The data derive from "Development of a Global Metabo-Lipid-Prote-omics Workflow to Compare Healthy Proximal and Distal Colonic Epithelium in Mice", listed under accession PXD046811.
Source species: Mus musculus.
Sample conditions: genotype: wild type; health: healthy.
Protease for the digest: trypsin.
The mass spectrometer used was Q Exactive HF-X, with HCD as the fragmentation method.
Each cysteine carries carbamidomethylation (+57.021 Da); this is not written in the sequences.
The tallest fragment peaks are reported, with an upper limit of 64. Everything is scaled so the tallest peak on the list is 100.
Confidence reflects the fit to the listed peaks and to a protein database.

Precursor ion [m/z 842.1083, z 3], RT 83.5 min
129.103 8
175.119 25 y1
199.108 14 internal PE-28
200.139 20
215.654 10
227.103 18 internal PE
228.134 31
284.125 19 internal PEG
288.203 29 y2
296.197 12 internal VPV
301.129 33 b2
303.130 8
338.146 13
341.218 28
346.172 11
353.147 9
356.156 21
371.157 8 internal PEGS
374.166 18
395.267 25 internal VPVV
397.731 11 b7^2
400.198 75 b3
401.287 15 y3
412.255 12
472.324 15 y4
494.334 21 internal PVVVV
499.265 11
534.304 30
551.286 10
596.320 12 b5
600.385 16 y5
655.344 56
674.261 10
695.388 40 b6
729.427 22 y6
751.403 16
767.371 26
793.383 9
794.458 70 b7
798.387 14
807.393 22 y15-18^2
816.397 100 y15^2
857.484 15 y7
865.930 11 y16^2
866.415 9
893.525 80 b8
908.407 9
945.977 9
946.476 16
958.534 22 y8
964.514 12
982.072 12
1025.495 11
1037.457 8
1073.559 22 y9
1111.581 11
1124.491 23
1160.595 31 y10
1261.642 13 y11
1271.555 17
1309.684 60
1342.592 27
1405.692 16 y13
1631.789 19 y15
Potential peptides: {"YHVPVVVVPEGSTSDTQEQAILR": 0.99}
PTMs: none; Chemical formula: C111H178N30O37; Calculated mass: 2523.2969 Da; Cleavages seen: 18 of 22
Further peaks fit a co-eluting peptide: NLIAFSEDGSDPYVR (2+, m/z 841.90): 228.134 (b2), 341.218 (b3), 412.255 (b4), 534.304 (y4), 793.383 (y7), 908.407 (y8), 1037.457 (y9), 1124.491 (y10), 1271.555 (y11), 1342.592 (y12)